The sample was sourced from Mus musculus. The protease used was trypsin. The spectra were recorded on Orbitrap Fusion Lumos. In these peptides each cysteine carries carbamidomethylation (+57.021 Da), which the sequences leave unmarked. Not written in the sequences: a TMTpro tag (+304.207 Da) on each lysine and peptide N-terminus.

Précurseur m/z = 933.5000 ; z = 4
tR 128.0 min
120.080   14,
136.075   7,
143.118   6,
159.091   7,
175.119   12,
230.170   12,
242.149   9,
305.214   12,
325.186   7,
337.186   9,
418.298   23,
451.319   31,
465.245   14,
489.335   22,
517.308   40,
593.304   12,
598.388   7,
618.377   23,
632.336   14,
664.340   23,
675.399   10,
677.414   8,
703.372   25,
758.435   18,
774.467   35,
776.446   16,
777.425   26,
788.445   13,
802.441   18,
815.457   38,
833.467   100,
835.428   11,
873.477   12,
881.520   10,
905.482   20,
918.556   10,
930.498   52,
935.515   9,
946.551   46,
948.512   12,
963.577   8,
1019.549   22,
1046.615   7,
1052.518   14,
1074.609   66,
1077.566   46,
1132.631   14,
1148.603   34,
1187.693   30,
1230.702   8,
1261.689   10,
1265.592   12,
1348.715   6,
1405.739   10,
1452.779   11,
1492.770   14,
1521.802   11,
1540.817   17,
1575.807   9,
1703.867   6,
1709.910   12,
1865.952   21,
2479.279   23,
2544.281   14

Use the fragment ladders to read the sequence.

Precursor: m/z 933.5000; charge: 4+; neutral mass: 3729.971 Da.

Here is the y series, read from the C-terminus and starting from water plus a proton (19.018):
y1 175.119: +156.101 = R
y ion 517.308: +342.189 = a gap consistent with R + W
y ion 632.336: +115.028 = D
y ion 703.372: +71.036 = A
y ion 802.441: +99.069 = V
y ion 873.477: +71.036 = A
y ion 930.498: +57.021 = G
y ion 1077.566: +147.068 = F
y ion 1148.603: +71.037 = A
y ion 1261.689: +113.086 = L/I
y ion 1348.715: +87.026 = S
y ion 1405.739: +57.024 = G
y ion 1492.770: +87.031 = S
y ion 2544.281: +1051.511 = an unresolved gap
Whole peptide (MH+) minus the last y ion: 1186.70 = an unresolved gap

Start at 1.007 (a proton) and follow the b series from the N-terminus:
b1 418.298: +417.291 = L/I with the terminal +304.21
b2 489.335: +71.037 = A
b3 618.377: +129.042 = E
b4 675.399: +57.022 = G
b5 776.446: +101.047 = T
b6 833.467: +57.021 = G
b7 946.551: +113.084 = L/I
b8 1074.609: +128.058 = Q
b9 1187.693: +113.084 = L/I

That gives LAEGTGLQL[1051.511 Da]SGSLAFGAVAD[342.189 Da]R; these steps do not settle the rest. L = Leu or Ile.

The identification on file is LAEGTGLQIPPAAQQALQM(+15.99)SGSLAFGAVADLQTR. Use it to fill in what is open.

1051.511 = PPAAQQALQM(+15.99) (calculated 1051.512)
342.189 = LQT (calculated 342.190)
Calculated mass 3729.968 Da; observed 3729.971 Da.

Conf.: 99%
Peak labels: 833.467 -> b6, 1074.609 -> b8, 930.498 -> y9, 946.551 -> b7, 1077.566 -> y10, 517.308 -> y4, 815.457 -> b6-H2O, 1148.603 -> y11, 1187.693 -> b9, 703.372 -> y6, 418.298 -> b1, 618.377 -> b3, 489.335 -> b2, 758.435 -> b5-H2O, 802.441 -> y7, 776.446 -> b5, 2544.281 -> y25, 1492.770 -> y15, 465.245 -> internal PPAAQ, 120.080 -> immonium F, 632.336 -> y5, 593.304 -> internal PPAAQQ, 175.119 -> y1, 305.214 -> intact tag, 873.477 -> y8, 675.399 -> b4, 1261.689 -> y12, 1405.739 -> y14, 918.556 -> a7, 1575.807 -> y16-CH4SO, 242.149 -> internal LQ, 337.186 -> internal PPAA, 1046.615 -> a8, 1348.715 -> y13, 1703.867 -> y17-CH4SO